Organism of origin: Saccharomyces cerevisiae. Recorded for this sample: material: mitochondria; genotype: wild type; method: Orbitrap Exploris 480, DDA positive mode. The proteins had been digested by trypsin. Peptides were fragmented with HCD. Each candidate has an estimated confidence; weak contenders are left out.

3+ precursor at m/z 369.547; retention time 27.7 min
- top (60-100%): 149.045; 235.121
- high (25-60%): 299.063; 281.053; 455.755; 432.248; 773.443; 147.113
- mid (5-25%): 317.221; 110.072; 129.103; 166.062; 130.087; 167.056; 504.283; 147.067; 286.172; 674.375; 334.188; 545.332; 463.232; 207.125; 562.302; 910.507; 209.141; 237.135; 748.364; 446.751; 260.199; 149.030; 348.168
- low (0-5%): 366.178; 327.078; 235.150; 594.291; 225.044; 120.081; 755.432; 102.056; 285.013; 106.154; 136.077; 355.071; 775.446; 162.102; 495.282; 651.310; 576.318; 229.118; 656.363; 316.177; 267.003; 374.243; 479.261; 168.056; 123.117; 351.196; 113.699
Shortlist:
* VPHVEIN(deam)GIK (99%)
Mods: deamidation on N7
Calculated mass: 1105.6132 Da
Assignments: {"102.06": "imm. E", "110.07": "imm. H", "129.10": "y1-H2O", "130.09": "y1-NH3", "147.11": "y1", "260.20": "y2", "316.18": "b3-H2O", "317.22": "y3", "334.19": "b3", "348.17": "int(HVE-H2O)", "366.18": "int(HVE)", "432.25": "y4", "446.75": "y8-H2O++", "455.76": "y8++", "463.23": "int(PHVE)", "479.26": "int(HVEI)", "495.28": "y9-H2O++", "504.28": "y9++", "545.33": "y5", "562.30": "b5", "576.32": "int(PHVEI)", "656.36": "y6-H2O", "674.38": "y6", "755.43": "y7-H2O", "773.44": "y7", "910.51": "y8"}